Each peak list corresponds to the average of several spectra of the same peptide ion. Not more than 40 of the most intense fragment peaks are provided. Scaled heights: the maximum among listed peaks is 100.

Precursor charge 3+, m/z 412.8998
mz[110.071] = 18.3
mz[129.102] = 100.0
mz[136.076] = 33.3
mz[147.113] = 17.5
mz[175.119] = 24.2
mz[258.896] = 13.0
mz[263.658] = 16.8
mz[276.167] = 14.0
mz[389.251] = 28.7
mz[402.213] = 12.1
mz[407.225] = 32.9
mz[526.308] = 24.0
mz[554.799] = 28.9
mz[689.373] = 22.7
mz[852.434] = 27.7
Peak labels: [(110.071, "Imm-H"), (136.076, "Imm-Y"), (175.119, "y1"), (263.658, "y4^2"), (276.167, "y2"), (389.251, "y3"), (407.225, "p-NH3^3"), (526.308, "y4"), (554.799, "y9^2"), (689.373, "y5"), (852.434, "y6")]
Possible identities:
1. KGAKYYHITR [firm]
Molecular formula: C57H89N17O14
Explained intensity: 66%
From protein: Protein YdgH (ydgH, P76177)
Location: 288-297
Stretches of unproven order: G2-K4

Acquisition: Taxon: Escherichia coli. Fragmentation | HCD.